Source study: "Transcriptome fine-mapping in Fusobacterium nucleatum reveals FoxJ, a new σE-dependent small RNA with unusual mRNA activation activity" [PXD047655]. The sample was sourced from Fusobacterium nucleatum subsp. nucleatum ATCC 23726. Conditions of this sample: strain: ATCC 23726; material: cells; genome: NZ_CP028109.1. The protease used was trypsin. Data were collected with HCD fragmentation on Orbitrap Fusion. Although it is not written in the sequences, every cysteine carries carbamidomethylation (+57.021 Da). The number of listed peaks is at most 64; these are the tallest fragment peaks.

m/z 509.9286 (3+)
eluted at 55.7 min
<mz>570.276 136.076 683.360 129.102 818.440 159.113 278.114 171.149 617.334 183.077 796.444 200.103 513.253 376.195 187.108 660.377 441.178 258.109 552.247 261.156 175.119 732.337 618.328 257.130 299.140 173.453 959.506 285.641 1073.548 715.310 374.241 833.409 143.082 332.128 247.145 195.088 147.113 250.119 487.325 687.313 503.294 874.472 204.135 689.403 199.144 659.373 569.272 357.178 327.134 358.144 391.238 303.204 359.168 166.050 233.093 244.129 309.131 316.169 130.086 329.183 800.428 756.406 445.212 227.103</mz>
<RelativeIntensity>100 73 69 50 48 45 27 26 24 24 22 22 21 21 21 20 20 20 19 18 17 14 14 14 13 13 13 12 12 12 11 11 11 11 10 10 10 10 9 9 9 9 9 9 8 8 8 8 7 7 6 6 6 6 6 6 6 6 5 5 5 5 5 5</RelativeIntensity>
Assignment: KYYNYLIGHNSR
Assignment confidence: 99%
Alternatives: none in contention
Mods: none | Monoisotopic mass: 1526.7630 Da | Error: +0.6 ppm | Bonds covered: 8 of 11 | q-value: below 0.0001 | Measured neutral mass: 1526.764 Da | Order not fixed by the main ion series: K1-Y3, N10-S11
What each peak is: 136.076 (Y immonium); 175.119 (y1); 257.130 (y4(2+)); 285.641 (y5(2+)); 309.131 (internal GHN); 359.168 (y3-NH3); 376.195 (y3); 441.178 (internal YYN); 513.253 (y4); 552.247 (b4-NH3); 569.272 (b4); 570.276 (y5); 683.360 (y6); 715.310 (b5-NH3); 732.337 (b5); 796.444 (y7); 959.506 (y8); 1073.548 (y9)
Probably co-isolated: AQEAMLLNK, 2+, precursor 509.27. Ions: 147.113 (y1); 200.103 (b2); 261.156 (y2); 374.241 (y3); 487.325 (y4); 689.403 (y6); 818.440 (y7)